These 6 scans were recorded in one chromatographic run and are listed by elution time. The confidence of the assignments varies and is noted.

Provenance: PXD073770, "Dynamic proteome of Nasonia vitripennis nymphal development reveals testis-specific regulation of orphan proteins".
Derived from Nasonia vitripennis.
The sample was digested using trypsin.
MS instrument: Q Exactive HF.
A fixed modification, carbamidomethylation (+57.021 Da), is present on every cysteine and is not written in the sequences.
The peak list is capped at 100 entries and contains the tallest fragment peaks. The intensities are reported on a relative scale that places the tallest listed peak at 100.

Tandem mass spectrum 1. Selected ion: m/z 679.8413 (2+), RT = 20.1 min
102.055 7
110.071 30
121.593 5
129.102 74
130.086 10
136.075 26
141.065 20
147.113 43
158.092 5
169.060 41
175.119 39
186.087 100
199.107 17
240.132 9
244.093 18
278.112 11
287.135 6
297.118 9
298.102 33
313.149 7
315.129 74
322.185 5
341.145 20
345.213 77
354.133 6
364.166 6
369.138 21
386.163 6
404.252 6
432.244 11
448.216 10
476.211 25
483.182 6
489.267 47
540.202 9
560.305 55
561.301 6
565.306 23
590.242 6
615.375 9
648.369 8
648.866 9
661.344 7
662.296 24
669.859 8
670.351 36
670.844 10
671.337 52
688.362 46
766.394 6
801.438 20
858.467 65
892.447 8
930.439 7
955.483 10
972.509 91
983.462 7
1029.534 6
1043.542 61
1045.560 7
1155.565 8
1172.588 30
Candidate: ANEANGLQAGSPTK picked at isotope +1 (confident)
What each peak is:
- 102.055: imm. E
- 129.102: y1-18
- 130.086: y1-17
- 147.113: y1
- 158.092: a2
- 169.060: b2-17
- 186.087: b2
- 199.107: int(PT)
- 244.093: int(NE)
- 287.135: a3
- 297.118: b3-18
- 298.102: b3-17
- 313.149: int(AGSP)
- 315.129: b3
- 345.213: y3
- 369.138: b4-17
- 386.163: b4
- 432.244: y4
- 483.182: b5-17
- 489.267: y5
- 540.202: b6-17
- 560.305: y6
- 670.351: y7-18
- 671.337: y7-17
- 688.362: y7
- 801.438: y8
- 858.467: y9
- 955.483: y10-17
- 972.509: y10
- 1043.542: y11
- 1155.565: y12-17
- 1172.588: y12

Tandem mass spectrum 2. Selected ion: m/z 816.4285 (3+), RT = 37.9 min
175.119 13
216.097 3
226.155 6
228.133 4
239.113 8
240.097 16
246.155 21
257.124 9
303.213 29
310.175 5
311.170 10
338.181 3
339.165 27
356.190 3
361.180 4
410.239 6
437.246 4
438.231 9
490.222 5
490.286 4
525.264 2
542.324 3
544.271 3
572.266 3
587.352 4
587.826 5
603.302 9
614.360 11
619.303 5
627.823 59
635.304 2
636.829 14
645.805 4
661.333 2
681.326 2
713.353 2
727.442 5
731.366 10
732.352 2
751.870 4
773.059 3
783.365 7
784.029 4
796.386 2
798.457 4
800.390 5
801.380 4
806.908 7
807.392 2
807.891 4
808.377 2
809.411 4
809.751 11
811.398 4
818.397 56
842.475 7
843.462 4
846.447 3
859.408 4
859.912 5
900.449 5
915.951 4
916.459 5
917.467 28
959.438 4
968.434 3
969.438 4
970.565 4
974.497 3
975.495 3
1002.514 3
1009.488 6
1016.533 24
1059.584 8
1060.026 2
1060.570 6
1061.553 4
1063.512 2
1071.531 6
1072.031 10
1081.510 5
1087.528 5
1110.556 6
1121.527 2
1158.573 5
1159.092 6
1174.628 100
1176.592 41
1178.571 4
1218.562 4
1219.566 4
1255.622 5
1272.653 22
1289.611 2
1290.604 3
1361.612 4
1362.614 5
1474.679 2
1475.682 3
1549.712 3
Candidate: KPTDTGSNSALSSDIKDIPVDKR picked at isotope +3 (confident)
What each peak is:
- 175.119: y1
- 226.155: b2
- 303.213: y2
- 310.175: b3-17
- 525.264: b5-18
- 542.324: y9(2+)
- 614.360: y5
- 727.442: y6
- 783.365: b8-18
- 801.380: b8
- 809.411: precursor-18(3+)
- 809.751: precursor-17(3+)
- 842.475: y7
- 859.408: b17(2+)
- 859.912: b17(2+) isotope
- 915.951: b18(2+)
- 916.459: b18(2+) isotope
- 959.438: b10
- 970.565: y8
- 1071.531: b21(2+)
- 1072.031: b21(2+) isotope
- 1158.573: y22(2+)
- 1361.612: b14
- 1362.614: b14 isotope
- 1474.679: b15
- 1475.682: b15 isotope

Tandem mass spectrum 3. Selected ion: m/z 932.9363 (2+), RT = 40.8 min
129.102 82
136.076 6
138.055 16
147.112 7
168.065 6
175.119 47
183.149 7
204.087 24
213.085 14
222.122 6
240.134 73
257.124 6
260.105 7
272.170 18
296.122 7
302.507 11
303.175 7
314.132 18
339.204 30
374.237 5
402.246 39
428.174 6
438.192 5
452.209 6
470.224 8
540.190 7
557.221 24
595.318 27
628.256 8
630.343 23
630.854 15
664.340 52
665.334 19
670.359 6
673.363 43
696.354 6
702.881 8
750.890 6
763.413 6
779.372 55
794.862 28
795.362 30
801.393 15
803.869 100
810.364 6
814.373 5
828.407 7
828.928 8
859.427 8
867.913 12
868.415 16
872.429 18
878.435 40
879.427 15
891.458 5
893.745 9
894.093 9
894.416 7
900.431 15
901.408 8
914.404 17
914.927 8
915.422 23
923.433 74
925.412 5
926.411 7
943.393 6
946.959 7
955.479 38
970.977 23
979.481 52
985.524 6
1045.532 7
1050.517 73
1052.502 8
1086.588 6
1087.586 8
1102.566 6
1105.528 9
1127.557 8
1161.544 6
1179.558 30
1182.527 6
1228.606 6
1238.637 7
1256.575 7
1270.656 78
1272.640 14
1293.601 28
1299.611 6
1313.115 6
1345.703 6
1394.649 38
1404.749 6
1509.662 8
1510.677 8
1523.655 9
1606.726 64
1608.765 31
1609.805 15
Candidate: EKPDTNEATVDFDVQR picked at isotope +1 (confident)
What each peak is:
- 175.119: y1
- 213.085: int(PD)
- 240.134: b2-18
- 296.122: int(PDT-18)
- 303.175: y2
- 314.132: int(PDT)
- 402.246: y3
- 428.174: int(PDTN)
- 452.209: b4-18
- 470.224: b4
- 557.221: int(PDTNE)
- 628.256: int(PDTNEA)
- 664.340: y5
- 779.372: y6
- 794.862: y14-18(2+)
- 795.362: y14-17(2+)
- 803.869: y14(2+)
- 867.913: y15(2+)
- 868.415: y15(2+) isotope
- 878.435: y7
- 923.433: precursor-18(2+)
- 979.481: y8
- 1050.517: y9
- 1161.544: y10-18
- 1179.558: y10
- 1182.527: b11-18
- 1293.601: y11
- 1394.649: y12
- 1509.662: y13
- 1510.677: y13 isotope
- 1606.726: y14

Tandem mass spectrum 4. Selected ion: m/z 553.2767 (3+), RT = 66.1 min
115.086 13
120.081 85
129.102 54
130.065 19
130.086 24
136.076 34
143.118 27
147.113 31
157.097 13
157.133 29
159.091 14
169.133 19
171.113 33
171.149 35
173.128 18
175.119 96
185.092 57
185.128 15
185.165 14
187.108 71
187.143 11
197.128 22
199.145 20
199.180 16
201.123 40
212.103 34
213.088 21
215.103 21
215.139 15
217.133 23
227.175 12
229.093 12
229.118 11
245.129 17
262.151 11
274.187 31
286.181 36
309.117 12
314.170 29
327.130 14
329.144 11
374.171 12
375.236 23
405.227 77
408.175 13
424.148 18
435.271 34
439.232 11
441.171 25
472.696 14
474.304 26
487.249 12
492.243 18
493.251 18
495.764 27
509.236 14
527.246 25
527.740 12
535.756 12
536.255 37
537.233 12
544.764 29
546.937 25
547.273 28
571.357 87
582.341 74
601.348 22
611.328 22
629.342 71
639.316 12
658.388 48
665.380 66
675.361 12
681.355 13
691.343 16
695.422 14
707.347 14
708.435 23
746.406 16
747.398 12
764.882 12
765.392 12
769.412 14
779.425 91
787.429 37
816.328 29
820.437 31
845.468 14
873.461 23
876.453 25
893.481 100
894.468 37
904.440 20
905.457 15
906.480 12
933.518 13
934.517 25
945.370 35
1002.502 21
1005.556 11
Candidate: QFNRDGDEIFFIR picked at isotope +1 (confident)
What each peak is:
- 120.081: imm. F
- 175.119: y1
- 408.175: b7-18(2+)
- 435.271: y3
- 472.696: b8-18(2+)
- 546.937: precursor-18(3+)
- 547.273: precursor-17(3+)
- 582.341: y4
- 691.343: y11(2+)
- 695.422: y5
- 764.882: y12(2+)
- 816.328: b7-17
- 945.370: b8-17

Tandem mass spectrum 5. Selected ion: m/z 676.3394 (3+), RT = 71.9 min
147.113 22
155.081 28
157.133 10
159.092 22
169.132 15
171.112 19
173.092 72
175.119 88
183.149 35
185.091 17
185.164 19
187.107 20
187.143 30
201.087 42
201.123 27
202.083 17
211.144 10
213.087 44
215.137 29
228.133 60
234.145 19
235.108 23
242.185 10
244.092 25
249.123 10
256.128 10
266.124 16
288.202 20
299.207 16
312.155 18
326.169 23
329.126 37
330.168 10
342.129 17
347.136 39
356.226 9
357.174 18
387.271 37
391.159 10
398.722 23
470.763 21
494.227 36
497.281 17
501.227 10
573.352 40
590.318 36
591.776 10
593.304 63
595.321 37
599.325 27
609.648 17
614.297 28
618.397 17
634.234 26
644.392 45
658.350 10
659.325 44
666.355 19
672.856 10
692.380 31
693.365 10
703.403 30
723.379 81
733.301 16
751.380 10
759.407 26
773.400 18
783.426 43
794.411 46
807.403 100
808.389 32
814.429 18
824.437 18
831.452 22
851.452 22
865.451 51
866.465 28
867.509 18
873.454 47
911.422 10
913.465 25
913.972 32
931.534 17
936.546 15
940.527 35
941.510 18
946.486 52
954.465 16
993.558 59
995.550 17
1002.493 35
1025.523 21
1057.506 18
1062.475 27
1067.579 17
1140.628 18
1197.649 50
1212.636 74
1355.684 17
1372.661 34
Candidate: AEPDLKCPLENDAWLVR picked at isotope +1 (confident)
What each peak is:
- 159.092: imm. W
- 173.092: a2
- 175.119: y1
- 201.087: b2
- 326.169: int(PDL)
- 342.129: int(EPD)
- 357.174: int(LEN)
- 387.271: y3
- 573.352: y4
- 614.297: int(PDLKC)
- 644.392: y5
- 759.407: y6
- 873.454: y7
- 911.422: b8
- 913.465: y15(2+)
- 913.972: y15(2+) isotope
- 1002.493: y8
- 1212.636: y10
- 1372.661: y11

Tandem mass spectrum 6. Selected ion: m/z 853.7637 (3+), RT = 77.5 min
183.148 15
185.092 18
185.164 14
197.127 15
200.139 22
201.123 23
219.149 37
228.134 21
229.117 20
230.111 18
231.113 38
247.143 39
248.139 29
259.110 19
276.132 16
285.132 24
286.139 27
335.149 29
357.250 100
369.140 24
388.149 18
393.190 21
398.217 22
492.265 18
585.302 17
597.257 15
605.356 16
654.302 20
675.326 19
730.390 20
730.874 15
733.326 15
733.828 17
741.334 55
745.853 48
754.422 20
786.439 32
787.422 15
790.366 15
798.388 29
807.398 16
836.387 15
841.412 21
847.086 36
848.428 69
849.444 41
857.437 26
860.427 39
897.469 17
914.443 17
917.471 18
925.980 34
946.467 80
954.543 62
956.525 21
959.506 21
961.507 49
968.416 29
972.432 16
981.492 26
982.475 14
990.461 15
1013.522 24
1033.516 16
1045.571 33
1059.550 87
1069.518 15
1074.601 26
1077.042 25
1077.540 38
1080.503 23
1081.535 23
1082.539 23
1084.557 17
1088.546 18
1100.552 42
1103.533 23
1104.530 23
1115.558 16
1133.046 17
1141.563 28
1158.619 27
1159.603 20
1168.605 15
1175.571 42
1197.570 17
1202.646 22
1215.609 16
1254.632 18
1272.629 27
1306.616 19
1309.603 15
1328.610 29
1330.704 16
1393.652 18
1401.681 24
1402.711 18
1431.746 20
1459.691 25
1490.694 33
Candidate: QFESSQGPQHTQQLLNEIVSMR picked at isotope +2 (likely); Q(+0.98)FESSQGPQHTQQLLNEIVSMR picked at isotope +1 (unlikely)
The extra dalton could be deamidation or an isotope peak.
What each peak is under the best match:
- 248.139: a2
- 259.110: b2-17
- 276.132: b2
- 388.149: b3-17
- 393.190: y3
- 492.265: y4
- 605.356: y5
- 733.326: b13-18(2+)
- 733.828: b13-17(2+)
- 790.366: b14-17(2+)
- 847.086: precursor-18(3+)
- 848.428: y7
- 897.469: y15(2+)
- 917.471: y16-17(2+)
- 925.980: y16(2+)
- 961.507: y8
- 981.492: y17-17(2+)
- 1033.516: b18(2+)
- 1074.601: y9
- 1077.042: y19(2+)
- 1077.540: y19(2+) isotope
- 1133.046: y20-17(2+)
- 1141.563: y20(2+)
- 1202.646: y10
- 1330.704: y11
- 1431.746: y12